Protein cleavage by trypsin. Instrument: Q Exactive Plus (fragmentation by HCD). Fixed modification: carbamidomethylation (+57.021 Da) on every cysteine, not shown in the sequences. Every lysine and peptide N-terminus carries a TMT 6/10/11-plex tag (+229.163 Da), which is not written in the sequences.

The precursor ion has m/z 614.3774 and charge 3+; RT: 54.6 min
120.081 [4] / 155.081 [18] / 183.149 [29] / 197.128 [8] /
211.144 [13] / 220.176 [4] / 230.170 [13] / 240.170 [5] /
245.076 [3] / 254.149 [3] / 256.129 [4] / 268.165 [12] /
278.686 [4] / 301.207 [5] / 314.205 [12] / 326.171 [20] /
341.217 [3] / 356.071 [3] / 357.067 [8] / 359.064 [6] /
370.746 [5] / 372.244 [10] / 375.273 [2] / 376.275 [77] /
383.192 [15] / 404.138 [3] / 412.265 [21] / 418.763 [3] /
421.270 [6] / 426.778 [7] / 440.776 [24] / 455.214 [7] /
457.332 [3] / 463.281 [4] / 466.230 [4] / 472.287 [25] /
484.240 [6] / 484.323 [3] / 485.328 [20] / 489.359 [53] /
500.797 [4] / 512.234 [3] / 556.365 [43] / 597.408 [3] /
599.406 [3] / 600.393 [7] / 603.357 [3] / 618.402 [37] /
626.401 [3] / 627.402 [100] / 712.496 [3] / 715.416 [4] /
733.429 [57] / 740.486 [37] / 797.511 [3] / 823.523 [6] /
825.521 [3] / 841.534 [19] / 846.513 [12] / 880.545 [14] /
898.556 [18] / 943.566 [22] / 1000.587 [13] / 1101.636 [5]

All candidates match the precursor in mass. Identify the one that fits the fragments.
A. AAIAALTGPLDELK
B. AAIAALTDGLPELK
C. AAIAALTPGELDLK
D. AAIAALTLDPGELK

AAIAALTGPLDELK (A). Per candidate, the matched b and y ions number 18 for A, 13 for B, 13 for C and 13 for D.

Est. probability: 99%
Annotation: y1 376.28, y2 489.36, y3 618.40, y4 733.43, y5 846.51, y6 943.57, y6^2 472.29, y7 1000.59, y7^2 500.80, y8 1101.64, b1 301.21, b2 372.24, b3 485.33, b4 556.37, b5 627.40, b6 740.49, b7 841.53, b8 898.56, y3-H2O 600.39, y4-H2O 715.42, y6-H2O^2 463.28, b7-H2O 823.52, b8-H2O 880.55, a3 457.33, a5 599.41, a6 712.50, int GP 155.08, int PL-CO 183.15, int PL 211.14, int DE 245.08, int TGP 256.13, int GPL 268.17, int PLD 326.17, int GPLD 383.19, int PLDE 455.21, tag ion 230.17